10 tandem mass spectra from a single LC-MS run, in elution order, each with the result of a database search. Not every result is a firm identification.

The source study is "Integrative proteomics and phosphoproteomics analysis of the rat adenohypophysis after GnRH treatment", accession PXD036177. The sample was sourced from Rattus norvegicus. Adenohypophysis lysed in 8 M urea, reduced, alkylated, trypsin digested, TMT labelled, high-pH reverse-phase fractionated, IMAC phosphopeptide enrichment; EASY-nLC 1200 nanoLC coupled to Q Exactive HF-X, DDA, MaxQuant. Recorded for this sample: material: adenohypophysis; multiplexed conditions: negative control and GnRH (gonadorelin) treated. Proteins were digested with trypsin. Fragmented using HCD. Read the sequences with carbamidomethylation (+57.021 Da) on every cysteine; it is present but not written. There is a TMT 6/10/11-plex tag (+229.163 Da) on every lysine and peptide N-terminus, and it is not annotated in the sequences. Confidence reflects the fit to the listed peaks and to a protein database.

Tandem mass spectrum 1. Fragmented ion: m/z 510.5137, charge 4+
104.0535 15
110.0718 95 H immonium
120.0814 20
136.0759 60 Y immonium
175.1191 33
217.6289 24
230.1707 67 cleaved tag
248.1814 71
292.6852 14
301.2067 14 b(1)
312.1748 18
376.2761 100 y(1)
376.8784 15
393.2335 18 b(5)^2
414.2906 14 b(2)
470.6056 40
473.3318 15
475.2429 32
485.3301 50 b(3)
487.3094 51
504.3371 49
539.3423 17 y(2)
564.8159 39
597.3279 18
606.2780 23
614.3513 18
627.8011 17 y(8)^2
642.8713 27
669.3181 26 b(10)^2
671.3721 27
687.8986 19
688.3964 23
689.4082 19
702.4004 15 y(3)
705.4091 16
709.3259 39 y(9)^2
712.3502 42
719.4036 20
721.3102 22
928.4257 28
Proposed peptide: AIAHYEQSADYYK + a sodium ion in place of a proton (+21.982 Da) (site open)
Certainty: fairly high, 90%

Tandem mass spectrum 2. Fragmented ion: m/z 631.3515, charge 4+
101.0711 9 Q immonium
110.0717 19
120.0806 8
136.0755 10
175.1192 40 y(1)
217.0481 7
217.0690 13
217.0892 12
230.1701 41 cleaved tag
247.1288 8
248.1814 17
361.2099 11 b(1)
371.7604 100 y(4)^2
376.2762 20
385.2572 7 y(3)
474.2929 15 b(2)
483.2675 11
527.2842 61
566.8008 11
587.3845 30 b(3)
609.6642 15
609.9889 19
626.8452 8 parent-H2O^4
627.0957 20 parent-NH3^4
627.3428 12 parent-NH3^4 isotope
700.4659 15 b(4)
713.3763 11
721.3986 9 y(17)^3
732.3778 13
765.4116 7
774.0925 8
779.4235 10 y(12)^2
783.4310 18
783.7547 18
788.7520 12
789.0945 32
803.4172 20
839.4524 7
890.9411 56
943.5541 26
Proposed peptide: MILIQDGSQNTNVDKPLR with a sodium ion in place of a proton (+21.982 Da) (unlocalised)
Certainty: low, 40%
Also possible: none of these [low, 60%]

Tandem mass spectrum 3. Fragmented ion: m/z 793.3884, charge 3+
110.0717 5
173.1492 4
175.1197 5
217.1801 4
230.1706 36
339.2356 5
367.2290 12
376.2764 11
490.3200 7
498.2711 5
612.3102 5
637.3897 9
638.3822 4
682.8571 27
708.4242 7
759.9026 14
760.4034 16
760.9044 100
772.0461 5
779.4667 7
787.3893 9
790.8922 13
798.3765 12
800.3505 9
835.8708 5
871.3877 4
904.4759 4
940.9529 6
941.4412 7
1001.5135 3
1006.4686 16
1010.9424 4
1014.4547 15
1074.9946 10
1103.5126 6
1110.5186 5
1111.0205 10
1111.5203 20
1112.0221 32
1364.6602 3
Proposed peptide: unassigned

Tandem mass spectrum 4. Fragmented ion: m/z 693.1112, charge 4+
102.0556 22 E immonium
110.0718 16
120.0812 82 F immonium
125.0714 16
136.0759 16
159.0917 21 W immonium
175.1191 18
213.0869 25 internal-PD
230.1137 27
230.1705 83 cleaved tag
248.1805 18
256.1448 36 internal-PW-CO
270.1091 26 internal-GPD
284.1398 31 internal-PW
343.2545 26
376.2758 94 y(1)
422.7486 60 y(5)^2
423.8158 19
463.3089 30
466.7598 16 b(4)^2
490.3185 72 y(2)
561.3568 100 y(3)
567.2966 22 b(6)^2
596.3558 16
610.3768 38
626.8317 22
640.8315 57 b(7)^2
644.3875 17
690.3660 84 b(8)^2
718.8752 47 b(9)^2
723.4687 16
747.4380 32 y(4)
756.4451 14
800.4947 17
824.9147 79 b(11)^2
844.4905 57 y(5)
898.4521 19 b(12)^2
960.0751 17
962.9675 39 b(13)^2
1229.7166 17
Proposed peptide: DKDDNSFVGPDFEPWANK with an M+1 precursor
Certainty: high, 99%

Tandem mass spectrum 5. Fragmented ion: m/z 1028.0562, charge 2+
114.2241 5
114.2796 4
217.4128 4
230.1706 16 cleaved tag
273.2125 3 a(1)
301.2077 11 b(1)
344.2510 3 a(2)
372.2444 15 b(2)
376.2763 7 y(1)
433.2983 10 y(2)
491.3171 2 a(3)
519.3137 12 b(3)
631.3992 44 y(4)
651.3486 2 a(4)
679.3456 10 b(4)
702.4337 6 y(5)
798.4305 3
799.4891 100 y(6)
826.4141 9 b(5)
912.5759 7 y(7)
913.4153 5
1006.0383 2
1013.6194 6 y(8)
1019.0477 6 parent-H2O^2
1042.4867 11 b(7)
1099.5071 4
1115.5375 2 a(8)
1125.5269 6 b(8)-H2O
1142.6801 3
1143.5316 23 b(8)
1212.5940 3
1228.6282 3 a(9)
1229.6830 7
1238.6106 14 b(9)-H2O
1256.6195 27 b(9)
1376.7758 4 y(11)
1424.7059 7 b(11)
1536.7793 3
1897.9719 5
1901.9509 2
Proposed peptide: AAFCFSETIPAPTGK
Certainty: high, 99%

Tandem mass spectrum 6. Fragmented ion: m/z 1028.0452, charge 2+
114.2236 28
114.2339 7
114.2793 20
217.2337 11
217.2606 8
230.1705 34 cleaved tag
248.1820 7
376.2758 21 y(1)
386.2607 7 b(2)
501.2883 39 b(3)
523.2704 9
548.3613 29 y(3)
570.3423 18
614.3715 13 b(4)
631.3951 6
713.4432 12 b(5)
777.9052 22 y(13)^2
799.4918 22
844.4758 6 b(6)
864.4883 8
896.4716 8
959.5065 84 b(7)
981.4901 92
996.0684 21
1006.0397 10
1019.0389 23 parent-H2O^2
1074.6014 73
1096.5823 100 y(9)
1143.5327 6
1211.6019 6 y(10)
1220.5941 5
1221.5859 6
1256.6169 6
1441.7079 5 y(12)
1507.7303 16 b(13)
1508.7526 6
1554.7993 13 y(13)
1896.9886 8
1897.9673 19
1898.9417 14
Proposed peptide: GVDIVMDPLGGSDTAK with a sodium ion in place of a proton (+21.982 Da) (unlocalised)
Certainty: fairly high, 90%

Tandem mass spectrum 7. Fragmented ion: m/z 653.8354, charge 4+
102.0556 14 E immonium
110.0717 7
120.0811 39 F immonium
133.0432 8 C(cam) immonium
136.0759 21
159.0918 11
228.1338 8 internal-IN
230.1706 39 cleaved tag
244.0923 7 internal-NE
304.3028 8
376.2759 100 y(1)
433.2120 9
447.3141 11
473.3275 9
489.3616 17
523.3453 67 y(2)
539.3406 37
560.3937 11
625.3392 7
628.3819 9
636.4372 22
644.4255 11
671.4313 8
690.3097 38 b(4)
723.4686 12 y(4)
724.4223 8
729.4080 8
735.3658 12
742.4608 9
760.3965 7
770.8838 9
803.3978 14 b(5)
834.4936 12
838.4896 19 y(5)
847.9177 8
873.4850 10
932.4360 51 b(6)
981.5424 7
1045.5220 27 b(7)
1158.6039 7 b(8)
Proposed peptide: GQCDLELINVCNEN[Deamidated]SLFK
Certainty: fairly high, 90%

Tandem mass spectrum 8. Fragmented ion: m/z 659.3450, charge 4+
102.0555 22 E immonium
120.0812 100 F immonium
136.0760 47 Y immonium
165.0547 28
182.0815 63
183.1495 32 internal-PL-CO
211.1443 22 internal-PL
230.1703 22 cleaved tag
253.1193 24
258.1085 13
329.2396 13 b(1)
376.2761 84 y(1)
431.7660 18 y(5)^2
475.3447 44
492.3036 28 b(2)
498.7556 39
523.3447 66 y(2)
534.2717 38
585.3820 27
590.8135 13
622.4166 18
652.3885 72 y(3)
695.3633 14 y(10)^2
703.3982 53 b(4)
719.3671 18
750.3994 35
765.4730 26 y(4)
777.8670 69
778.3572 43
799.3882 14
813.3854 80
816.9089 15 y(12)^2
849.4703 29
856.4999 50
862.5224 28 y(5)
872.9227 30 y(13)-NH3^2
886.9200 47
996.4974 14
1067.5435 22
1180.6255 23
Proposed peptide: VYPNVAENESAEAFPLEFK with a sodium ion in place of a proton (+21.982 Da) (unlocalised)
Certainty: fairly high, 90%

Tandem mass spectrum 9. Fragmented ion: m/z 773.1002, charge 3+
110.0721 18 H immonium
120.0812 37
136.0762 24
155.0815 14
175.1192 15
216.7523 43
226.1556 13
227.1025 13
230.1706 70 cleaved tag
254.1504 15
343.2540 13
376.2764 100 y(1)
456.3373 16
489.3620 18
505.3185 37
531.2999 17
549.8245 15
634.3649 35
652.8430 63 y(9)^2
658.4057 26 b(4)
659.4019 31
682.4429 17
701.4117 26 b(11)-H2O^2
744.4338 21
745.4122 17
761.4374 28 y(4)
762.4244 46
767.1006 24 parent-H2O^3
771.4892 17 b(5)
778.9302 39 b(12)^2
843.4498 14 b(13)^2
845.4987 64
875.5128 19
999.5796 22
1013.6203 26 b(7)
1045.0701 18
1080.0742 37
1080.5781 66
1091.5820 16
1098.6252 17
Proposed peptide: SLVEIIEHGLVDEQQK with a sodium ion in place of a proton (+21.982 Da); the site is not settled
Certainty: low, 40%
Also possible: none of these [low, 60%]

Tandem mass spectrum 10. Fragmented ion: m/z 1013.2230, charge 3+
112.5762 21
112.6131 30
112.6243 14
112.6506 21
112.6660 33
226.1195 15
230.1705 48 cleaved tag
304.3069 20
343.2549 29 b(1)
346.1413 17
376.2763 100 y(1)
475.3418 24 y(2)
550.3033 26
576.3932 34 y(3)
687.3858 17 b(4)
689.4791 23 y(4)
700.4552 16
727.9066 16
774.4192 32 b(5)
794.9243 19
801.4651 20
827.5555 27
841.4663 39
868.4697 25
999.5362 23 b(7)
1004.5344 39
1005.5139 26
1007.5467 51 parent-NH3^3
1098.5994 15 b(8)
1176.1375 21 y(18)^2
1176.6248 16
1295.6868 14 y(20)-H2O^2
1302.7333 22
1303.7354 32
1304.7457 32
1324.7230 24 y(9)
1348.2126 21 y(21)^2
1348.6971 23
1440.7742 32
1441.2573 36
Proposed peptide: LSQESPQVLLNQFPCENLLTVK and a sodium ion in place of a proton (+21.982 Da), position not fixed by the fragments
Certainty: low, 40%
Also possible: none of these [low, 60%]